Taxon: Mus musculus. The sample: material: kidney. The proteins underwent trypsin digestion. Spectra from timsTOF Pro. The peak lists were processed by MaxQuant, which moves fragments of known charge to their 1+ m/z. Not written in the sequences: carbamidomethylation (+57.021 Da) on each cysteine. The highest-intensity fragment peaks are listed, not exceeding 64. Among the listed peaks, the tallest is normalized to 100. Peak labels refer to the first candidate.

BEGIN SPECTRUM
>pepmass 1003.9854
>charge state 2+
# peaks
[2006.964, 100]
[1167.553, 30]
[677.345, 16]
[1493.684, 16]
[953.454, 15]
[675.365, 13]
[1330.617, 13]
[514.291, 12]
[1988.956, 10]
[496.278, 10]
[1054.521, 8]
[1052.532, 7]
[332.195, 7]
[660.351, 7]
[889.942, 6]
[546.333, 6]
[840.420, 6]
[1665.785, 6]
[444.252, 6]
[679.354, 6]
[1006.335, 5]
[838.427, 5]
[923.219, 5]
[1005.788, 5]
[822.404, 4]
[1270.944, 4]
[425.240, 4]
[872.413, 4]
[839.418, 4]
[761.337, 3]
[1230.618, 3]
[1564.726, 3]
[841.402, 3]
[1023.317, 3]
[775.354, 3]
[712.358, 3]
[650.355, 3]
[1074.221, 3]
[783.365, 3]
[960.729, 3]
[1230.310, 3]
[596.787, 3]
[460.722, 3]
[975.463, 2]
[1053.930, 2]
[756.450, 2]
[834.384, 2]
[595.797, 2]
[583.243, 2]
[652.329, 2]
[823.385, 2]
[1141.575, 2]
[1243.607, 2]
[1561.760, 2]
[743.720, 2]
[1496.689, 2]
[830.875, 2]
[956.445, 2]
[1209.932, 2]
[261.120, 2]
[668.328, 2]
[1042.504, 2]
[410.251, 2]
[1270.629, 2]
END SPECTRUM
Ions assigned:
  332.195 y3
  425.240 b4-H2O
  496.278 b5-H2O
  514.291 b5
  546.333 y4
  675.365 y5
  677.345 b6
  822.404 b7-H2O
  838.427 y6
  840.420 b7
  889.942 y14(2+)
  953.454 y7
  1052.532 y8
  1054.521 b9
  1167.553 y9
  1330.617 y10
  1493.684 y11
  1564.726 y12
  1665.785 y13
  2006.964 precursor
Best match: DLLTAYYDVDYEK(+86.04)NAK
Certainty: 90%
Mods: hydroxyisobutyrylation on K13 | Calculated monoisotopic mass: 2005.9521 Da | Mass error: +2.1 ppm | Explained intensity: 68% | Cleavages seen: 12 of 15 | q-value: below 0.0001 | Protein match: Protein disulfide-isomerase A3 (Pdia3, P27773) | Position in protein: 259-274 | Measured neutral mass: 2005.956 Da | Order taken from the database: D1-L2, N14-K16